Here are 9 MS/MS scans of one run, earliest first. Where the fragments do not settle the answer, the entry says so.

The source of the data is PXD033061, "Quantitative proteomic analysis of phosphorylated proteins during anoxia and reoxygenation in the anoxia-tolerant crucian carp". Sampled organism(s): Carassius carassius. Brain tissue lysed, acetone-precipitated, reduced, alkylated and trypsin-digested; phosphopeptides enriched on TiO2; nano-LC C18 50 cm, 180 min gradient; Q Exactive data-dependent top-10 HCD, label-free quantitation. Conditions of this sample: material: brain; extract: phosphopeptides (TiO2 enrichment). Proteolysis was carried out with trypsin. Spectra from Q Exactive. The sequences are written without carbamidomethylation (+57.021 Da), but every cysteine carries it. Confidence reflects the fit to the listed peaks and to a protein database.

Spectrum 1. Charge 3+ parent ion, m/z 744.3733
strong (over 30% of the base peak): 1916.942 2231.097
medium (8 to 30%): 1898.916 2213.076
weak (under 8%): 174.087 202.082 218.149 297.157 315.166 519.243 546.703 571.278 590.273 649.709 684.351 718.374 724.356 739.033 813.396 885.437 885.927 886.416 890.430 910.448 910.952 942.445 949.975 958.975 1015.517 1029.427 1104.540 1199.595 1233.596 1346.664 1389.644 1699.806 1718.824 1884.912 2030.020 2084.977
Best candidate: none found

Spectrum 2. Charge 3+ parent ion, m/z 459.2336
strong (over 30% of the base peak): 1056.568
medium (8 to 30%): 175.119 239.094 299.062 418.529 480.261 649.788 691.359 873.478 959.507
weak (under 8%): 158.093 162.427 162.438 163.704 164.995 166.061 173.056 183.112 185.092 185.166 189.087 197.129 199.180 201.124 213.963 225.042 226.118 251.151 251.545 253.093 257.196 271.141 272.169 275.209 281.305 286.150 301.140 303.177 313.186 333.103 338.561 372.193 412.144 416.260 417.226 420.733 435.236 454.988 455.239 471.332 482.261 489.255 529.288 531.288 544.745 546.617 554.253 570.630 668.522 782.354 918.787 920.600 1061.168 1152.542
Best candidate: DGFPSGEQSPVKK
Match confidence: 0.65
Also possible: another sequence or form [0.35]
Annotated peaks: y10 (1056.568); y9 (959.507); y9++ (480.261); y4 (471.332); y2 (275.209); y2-H2O (257.196); b2 (173.056)

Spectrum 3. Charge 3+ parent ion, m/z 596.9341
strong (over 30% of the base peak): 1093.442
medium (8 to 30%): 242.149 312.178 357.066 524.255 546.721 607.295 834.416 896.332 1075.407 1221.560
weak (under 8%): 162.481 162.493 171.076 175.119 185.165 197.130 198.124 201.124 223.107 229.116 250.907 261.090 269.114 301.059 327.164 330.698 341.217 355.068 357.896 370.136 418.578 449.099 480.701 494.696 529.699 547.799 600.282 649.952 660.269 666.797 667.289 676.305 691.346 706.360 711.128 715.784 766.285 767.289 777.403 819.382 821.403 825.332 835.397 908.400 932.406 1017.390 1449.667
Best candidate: AGIVEGGGSEGAVT(+79.97)PDHR
Match confidence: 0.99
Modified residues: phosphorylation on T14
Protein match: Phosphatidylinositol 4-phosphate 5-kinase type-1 alpha (pip5k1ab, A0A6P6R349)
Annotated peaks: y2 (312.178); b3 (242.149); y8-H3PO4 (834.416); y4 (524.255); y5-H3PO4 (607.295); y13-H3PO4 (1221.560); y15-H3PO4 (1449.667); y13++ (660.269); y6-H3PO4 (706.360); y7-H3PO4 (777.403); y1 (175.119); y14-H2O++ (715.784); y8 (932.406); b4 (341.217)

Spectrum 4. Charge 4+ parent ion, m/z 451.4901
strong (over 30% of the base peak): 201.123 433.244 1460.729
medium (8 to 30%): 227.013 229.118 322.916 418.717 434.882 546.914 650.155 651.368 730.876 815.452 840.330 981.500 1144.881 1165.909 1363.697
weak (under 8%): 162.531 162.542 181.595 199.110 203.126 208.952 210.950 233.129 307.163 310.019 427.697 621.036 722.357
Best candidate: unknown

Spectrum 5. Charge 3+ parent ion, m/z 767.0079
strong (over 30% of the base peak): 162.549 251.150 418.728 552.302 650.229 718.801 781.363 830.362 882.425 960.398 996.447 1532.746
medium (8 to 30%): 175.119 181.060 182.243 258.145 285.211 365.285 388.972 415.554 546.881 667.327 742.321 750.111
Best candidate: LHIS(+79.97)PSNMTNQNTNDYLEK
Match confidence: 0.75
Also possible: LHISPS(+79.97)NMTNQNTNDYLEK [0.15]
Annotated peaks, assuming the first: b8 (960.398); y6 (781.363); y7 (882.425); b2 (251.150); y4 (552.302); y5 (667.327); y2-H2O (258.145)

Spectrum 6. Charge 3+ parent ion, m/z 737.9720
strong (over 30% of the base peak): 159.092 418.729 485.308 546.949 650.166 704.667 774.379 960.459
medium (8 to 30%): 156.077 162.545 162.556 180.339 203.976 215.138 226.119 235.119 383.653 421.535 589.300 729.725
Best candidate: FGGHS(+79.97)LEEDAEWCEPQIK
Match confidence: 0.60
Also possible: another sequence or form [0.40]
Annotated peaks: y4 (485.308); y7 (960.459); immonium W (159.092); y6 (774.379); internal PQ (226.119)

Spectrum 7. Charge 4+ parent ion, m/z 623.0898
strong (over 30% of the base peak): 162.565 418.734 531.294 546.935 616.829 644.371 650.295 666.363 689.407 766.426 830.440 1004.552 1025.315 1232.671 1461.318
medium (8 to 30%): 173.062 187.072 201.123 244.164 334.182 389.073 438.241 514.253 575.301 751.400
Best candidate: unknown

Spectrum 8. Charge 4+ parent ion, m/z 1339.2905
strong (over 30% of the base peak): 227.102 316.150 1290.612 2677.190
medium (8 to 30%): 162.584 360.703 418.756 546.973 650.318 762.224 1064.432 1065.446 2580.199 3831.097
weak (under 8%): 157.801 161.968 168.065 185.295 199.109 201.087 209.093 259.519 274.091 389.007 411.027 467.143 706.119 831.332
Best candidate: none found

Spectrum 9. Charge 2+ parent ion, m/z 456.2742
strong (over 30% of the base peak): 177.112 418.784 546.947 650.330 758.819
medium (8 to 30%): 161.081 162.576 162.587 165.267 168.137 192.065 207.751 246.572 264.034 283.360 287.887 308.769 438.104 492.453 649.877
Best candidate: unknown